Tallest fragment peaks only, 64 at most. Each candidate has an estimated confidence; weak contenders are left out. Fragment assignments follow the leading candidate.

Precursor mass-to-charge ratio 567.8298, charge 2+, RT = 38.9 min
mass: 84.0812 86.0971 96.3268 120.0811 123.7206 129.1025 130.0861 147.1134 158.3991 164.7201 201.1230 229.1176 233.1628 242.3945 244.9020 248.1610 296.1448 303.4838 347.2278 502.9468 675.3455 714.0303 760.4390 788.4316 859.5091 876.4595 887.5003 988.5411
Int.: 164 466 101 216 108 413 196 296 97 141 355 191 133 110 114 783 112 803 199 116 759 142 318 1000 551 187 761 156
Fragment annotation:
147.1134 y1
248.1610 y2
347.2278 y3
675.3455 b5
788.4316 b6
887.5003 b7
988.5411 b8
129.1025 y1-H2O
130.0861 y1-NH3
760.4390 a6
859.5091 a7
201.1230 int(VT)
84.0812 imm K-NH3
86.0971 imm L/I
120.0811 imm F
Matches:
1. REELFIVTK	99%
Mods: none
Formula: C52H87N13O15
Calculated mass: 1133.6445 Da
Precursor mass error: +0.5 ppm
From protein: LD24679p (Ar5, Q9VHX4)
Location: 72-80
Protein's organism: Drosophila melanogaster
Stretches of unproven order: R1-F5

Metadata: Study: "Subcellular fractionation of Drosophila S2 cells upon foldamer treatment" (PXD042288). The sample material stems from Drosophila melanogaster. Conditions of this sample: material: cultured cells; medium: Schneider's Drosophila medium; time: 48 h. The digestion used trypsin. Spectra were recorded on Q Exactive HF using HCD fragmentation.